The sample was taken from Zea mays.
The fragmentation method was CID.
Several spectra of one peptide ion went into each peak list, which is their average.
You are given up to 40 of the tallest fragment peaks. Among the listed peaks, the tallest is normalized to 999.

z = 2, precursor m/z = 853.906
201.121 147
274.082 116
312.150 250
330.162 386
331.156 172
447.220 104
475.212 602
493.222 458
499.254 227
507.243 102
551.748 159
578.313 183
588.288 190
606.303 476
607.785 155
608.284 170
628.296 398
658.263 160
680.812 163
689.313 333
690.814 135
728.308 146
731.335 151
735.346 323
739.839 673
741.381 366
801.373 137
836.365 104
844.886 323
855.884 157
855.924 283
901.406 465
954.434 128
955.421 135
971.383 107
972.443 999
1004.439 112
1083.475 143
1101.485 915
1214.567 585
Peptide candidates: {"DITYLEAC[+57.0215]IENHTK": "high"}
Modified residues: carbamidomethylation on C8
Elemental formula: C73H115N19O26S
Explained intensity: 79%
Cleavages seen: 9 of 13
Order taken from the database: D1-I2, N11-K14
Interpreted peaks:
201.121 147 a_2
274.082 116 unassigned
312.150 250 b_3-H2O
330.162 386 b_3
331.156 172 unassigned
447.220 104 unassigned
475.212 602 b_4-H2O
493.222 458 b_4
499.254 227 y_4
507.243 102 int TYLE
551.748 159 unassigned
578.313 183 a_5
588.288 190 unassigned
606.303 476 b_5
607.785 155 y_10++
608.284 170 y_10++ M+1
628.296 398 y_5
658.263 160 unassigned
680.812 163 unassigned
689.313 333 y_11++
690.814 135 unassigned
728.308 146 unassigned
731.335 151 unassigned
735.346 323 b_6
739.839 673 y_12++
741.381 366 y_6
801.373 137 unassigned
836.365 104 unassigned
844.886 323 p-H2O++
855.884 157 unassigned
855.924 283 unassigned
901.406 465 y_7
954.434 128 y_8-H2O
955.421 135 y_8-NH3
971.383 107 unassigned
972.443 999 y_8
1004.439 112 unassigned
1083.475 143 y_9-H2O
1101.485 915 y_9
1214.567 585 y_10